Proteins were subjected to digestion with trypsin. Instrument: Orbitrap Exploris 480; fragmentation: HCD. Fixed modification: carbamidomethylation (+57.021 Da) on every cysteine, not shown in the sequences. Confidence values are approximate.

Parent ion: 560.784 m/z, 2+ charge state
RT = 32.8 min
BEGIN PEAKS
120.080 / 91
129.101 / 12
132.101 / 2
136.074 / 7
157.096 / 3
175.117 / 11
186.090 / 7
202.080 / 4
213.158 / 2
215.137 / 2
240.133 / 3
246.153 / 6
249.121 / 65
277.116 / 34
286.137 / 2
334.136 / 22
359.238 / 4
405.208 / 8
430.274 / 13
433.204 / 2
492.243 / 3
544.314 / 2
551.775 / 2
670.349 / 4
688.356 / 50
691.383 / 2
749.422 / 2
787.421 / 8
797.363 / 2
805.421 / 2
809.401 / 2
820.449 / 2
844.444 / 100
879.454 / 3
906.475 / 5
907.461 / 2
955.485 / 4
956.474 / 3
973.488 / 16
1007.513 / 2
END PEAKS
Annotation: {"y1 +R": 175.117, "y2 +A": 246.153, "y3 +L": 359.238, "y4 +A": 430.274, "y6 +EE": 688.356, "y7 +V": 787.421, "y8 +G": 844.444, "y9 +E": 973.488, "b2 +FE": 277.116, "b3 +G": 334.136, "b4 +V": 433.204, "y6-H2O": 670.349, "a2": 249.121, "a4": 405.208, "precursor-H2O²⁺": 551.775, "int GV-CO": 129.101, "int GV": 157.096, "int EGV": 286.137, "imm(F)": 120.080}
First choice: FEGVEEALAR, 0.99
PTMs: none | Theoretical neutral mass: 1119.5560 Da | Intensity explained: 88% | Bonds covered: 8 of 9 | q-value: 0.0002 | Observed mass: 1119.553 Da